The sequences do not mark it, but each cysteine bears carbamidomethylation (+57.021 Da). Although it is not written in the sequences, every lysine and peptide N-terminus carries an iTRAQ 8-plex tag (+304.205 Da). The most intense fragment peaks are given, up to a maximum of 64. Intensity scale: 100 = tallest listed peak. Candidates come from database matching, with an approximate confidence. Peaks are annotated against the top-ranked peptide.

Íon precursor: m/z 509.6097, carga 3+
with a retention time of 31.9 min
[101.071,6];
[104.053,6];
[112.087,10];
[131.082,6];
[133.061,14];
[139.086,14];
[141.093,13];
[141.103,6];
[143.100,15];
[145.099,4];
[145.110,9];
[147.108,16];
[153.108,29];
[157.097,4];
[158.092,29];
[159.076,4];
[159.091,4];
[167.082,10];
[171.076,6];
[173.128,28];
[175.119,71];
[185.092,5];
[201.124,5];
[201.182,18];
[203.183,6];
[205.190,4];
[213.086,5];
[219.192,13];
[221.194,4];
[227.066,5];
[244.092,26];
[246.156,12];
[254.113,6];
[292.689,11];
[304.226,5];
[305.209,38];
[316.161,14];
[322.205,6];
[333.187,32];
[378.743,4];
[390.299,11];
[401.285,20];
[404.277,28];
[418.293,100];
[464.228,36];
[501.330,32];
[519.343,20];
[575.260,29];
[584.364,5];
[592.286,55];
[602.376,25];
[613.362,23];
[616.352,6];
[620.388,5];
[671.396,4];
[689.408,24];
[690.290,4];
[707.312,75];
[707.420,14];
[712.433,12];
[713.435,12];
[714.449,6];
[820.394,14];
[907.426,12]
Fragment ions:
m/z 175.119: y1
m/z 246.156: y2
m/z 333.187: y3
m/z 464.228: y4
m/z 592.286: y5
m/z 707.312: y6
m/z 820.394: y7
m/z 907.426: y8
m/z 418.293: b1
m/z 519.343: b2
m/z 620.388: b3
m/z 707.420: b4
m/z 158.092: y1-NH3
m/z 316.161: y3-NH3
m/z 575.260: y5-NH3
m/z 690.290: y6-NH3
m/z 501.330: b2-H2O
m/z 602.376: b3-H2O
m/z 689.408: b4-H2O
m/z 390.299: a1
m/z 131.082: internal SA-CO
m/z 159.076: internal SA
m/z 173.128: internal SI-CO
m/z 201.124: internal SI
m/z 244.092: internal DQ
m/z 101.071: imm Q
m/z 104.053: imm M
m/z 112.087: imm R-NH3
m/z 305.209: cleaved tag
Assignment: LTTSIDQMSAR (0.99)
PTMs: only the fixed ones | Formula: C56[13C]7H111N18[15N]O22S | Precursor mass error: -0.3 ppm | Bond coverage: 10 of 10 | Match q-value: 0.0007

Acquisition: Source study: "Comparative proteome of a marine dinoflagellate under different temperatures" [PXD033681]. Taxon: Prorocentrum donghaiense. Proteolytic enzyme: trypsin. Note that the data were acquired on Q Exactive with HCD fragmentation.